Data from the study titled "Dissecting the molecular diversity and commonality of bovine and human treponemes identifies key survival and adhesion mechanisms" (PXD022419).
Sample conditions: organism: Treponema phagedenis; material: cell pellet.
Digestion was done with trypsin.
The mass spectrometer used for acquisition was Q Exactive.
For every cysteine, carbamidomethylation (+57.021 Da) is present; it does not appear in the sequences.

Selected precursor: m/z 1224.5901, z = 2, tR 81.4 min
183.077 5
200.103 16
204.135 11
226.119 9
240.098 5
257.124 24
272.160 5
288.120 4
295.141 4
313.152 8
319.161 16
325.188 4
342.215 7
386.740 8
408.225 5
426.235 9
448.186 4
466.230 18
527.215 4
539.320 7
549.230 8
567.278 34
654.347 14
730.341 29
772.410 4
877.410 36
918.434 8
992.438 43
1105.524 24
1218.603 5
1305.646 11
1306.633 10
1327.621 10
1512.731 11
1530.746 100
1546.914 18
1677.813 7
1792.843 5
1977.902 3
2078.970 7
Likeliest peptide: AQGITGENFPQSLIDFYTFDGK
Conf.: almost certain
Not ruled out: none
Modified residues: none | Formula: C112H162N26O36 | Calculated mass: 2447.1645 Da | Mass error: +0.5 ppm
Peak annotations:
183.077 5 b2-NH3
200.103 16 b2
204.135 11 y2
226.119 9 int. PQ
240.098 5 b3-NH3
257.124 24 b3
272.160 5 int. GIT
288.120 4 int. TGE
295.141 4 int. PQS-H2O
313.152 8 int. PQS
319.161 16 y3
325.188 4 ?
342.215 7 ?
386.740 8 ?
408.225 5 ?
426.235 9 int. PQSL
448.186 4 int. GENF
466.230 18 y4
527.215 4 int. DFYT
539.320 7 int. PQSLI
549.230 8 ?
567.278 34 y5
654.347 14 int. PQSLID
730.341 29 y6
772.410 4 ?
877.410 36 y7
918.434 8 b9
992.438 43 y8
1105.524 24 y9
1218.603 5 y10
1305.646 11 y11
1306.633 10 ?
1327.621 10 ?
1512.731 11 y13-H2O
1530.746 100 y13
1546.914 18 ?
1677.813 7 y14
1792.843 5 ?
1977.902 3 ?
2078.970 7 y18